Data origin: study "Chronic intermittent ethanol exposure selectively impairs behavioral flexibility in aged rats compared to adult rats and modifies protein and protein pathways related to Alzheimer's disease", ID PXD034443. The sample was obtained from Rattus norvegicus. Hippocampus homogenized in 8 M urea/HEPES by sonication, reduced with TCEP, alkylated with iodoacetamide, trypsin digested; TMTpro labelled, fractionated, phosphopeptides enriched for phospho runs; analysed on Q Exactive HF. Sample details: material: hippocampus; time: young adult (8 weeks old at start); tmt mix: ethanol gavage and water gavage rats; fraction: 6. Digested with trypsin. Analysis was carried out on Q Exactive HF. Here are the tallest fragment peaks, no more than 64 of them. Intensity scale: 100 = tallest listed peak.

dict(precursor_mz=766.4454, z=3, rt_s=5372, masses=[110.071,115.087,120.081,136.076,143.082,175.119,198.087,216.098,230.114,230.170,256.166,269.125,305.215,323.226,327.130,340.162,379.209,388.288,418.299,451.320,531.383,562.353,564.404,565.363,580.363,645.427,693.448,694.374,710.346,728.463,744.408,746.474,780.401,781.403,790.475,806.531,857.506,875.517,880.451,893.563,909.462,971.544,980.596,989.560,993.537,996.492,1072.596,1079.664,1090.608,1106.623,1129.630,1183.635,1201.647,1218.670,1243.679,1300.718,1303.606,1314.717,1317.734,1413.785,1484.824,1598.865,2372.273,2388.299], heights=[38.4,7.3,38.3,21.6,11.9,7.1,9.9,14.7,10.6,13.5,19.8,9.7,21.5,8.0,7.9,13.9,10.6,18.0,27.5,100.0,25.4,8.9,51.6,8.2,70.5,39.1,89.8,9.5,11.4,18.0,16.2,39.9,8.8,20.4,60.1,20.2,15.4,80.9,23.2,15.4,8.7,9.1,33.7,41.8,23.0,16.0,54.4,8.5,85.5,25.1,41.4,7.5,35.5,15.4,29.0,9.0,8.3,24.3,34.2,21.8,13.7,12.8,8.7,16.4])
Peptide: (tmtpro)-ILNTENTQVSSIIEK(tmtpro)
Reliability: confident
Modifications: a TMTpro tag on the N-terminus and a TMTpro tag on K15
Calculated monoisotopic mass: 2296.3135 Da
Explained intensity: 57%
Neutral mass: 2296.314 Da
Marked peaks:
451.320  y1
580.363  y2
693.448  y3
806.531  y4
893.563  y5
980.596  y6
1079.664  y7
418.299  b1
531.383  b2
645.427  b3
746.474  b4
875.517  b5
989.560  b6
1090.608  b7
1218.670  b8
1317.734  b9
562.353  y2-H2O
728.463  b4-H2O
857.506  b5-H2O
971.544  b6-H2O
1072.596  b7-H2O
1201.647  b8-NH3
1300.718  b9-NH3
198.087  NT-H2O internal
216.098  NT internal
230.114  TQ internal
305.215  cleaved tag